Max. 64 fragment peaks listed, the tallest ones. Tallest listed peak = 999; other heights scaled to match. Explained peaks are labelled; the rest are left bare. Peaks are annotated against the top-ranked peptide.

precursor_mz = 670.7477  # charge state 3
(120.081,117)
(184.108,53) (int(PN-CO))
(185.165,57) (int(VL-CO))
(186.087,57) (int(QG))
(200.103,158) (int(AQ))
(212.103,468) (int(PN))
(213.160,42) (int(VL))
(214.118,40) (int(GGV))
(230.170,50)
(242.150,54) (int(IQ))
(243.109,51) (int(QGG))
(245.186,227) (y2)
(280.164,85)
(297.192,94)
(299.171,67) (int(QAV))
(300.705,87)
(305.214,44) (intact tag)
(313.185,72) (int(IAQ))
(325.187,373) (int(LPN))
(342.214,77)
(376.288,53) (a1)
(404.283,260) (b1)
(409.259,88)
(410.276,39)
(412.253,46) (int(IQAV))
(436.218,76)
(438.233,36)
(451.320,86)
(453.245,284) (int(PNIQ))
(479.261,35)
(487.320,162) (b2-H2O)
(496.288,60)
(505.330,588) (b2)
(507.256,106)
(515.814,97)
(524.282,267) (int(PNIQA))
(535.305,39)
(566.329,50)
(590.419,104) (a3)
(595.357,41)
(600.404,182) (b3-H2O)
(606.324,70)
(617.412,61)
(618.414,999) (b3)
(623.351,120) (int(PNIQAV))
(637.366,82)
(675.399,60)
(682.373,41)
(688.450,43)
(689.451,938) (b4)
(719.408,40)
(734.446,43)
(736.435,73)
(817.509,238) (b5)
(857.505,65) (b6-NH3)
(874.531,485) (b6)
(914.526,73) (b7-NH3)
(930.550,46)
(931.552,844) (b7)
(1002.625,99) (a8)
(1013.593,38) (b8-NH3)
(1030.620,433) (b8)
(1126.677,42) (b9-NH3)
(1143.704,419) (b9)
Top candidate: [TMTpro]-VTIAQGGVLPNIQAVLL - 0.99
Mods: a TMTpro tag on the N-terminus; Formula: C86[13C]7H161N21[15N]2O25; Calculated monoisotopic mass: 2009.2210 Da; Matched intensity: 82%; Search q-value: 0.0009; Precursor neutral mass: 2009.221 Da; Residues whose order the peaks leave open: P10-V15

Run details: Material from Mus musculus was analysed. Recorded for this sample: material: chondrocytes; extract: total protein (unenriched); fraction: 06. The peptides result from digestion with trypsin. Acquisition was done on Orbitrap Fusion Lumos.